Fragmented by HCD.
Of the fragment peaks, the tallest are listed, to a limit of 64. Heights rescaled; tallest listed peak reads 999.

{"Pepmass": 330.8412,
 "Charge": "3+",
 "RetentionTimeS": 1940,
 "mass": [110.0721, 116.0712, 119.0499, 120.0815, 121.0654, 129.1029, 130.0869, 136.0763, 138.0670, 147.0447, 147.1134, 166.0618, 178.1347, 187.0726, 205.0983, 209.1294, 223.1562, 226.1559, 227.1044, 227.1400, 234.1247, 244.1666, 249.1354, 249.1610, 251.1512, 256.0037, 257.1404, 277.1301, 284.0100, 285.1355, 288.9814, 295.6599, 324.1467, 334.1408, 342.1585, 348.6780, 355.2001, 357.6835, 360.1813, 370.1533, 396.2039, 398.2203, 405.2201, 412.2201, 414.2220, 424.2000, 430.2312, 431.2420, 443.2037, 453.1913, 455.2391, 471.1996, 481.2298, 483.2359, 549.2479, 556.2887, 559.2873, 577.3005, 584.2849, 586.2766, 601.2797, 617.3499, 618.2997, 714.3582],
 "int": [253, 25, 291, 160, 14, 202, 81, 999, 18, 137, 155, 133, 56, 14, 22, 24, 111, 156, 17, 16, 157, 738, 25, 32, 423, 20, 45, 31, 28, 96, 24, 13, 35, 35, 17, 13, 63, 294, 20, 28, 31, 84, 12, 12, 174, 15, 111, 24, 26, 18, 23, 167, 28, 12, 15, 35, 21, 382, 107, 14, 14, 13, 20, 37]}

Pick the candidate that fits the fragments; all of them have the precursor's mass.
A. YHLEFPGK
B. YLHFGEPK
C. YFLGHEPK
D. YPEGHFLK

It's B: YLHFGEPK. How many b and y ions match? 3 for A, 8 for B, 4 for C and 2 for D.

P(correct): 99%
Identified fragments:
110.07: Imm-H
120.08: Imm-F
129.10: y1-H2O+
130.09: y1-NH3+
136.08: Imm-Y
147.11: y1+
187.07: int. GE
205.10: int. FG
223.16: int. LH-CO
226.16: y2-H2O+
227.10: int. EP
227.14: y2-NH3+
244.17: y2+
249.16: a2+
251.15: int. LH
257.14: int. HF-CO
285.14: int. HF
334.14: int. FGE
342.16: int. HFG
348.68: y6-H2O++
355.20: y3-H2O+
357.68: y6++
396.20: b3-H2O+
398.22: int. LHF
405.22: y7-H2O++
412.22: y4-H2O+
414.22: y7++
430.23: y4+
455.24: int. LHFG
471.20: int. HFGE
559.29: y5-H2O+
577.30: y5+
618.30: b5+
714.36: y6+